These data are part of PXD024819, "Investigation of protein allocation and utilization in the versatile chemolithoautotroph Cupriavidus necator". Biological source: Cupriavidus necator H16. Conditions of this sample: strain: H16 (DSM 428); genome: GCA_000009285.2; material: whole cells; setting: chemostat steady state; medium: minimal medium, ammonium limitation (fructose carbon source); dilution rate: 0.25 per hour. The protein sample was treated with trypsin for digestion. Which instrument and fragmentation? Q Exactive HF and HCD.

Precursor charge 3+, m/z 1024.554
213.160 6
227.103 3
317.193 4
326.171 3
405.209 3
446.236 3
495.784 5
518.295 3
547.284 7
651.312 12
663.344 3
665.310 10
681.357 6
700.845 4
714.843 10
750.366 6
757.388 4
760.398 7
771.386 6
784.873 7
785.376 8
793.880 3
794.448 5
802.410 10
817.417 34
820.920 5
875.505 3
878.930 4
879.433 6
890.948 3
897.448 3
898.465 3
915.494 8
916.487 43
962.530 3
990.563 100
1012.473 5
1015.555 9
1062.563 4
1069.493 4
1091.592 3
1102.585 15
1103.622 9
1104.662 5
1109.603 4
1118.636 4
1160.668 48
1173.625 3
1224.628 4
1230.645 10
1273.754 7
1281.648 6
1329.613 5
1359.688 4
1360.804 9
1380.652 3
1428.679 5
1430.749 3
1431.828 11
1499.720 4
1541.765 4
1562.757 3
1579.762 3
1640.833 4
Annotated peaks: y3 405.209, y4 518.295, y5 681.357, y6 794.448, y8 990.563, y8++ 495.784, y10 1160.668, y11 1273.754, y13 1431.828, b2 213.160, b8 875.505, b9 962.530, b10 1109.603, b11 1224.628, b12 1281.648, b14 1541.765, b14++ 771.386, b15 1640.833, b15++ 820.920, y5-H2O 663.344, b10-H2O 1091.592, b17-H2O++ 890.948, int(PE) 227.103, int(VPE) 326.171
Interpretation: IVPEVSHLSFN(+0.98)GPYVASLGIPVLYITER [0.99]
Mods: deamidation on N11; Share of listed intensity explained: 45%; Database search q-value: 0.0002; Organism: Cupriavidus necator; Order not shown by the fragments: I1-V2, P3-L8, P13-Y14, A16-S17, G19-I20, P21-V22, T26-R28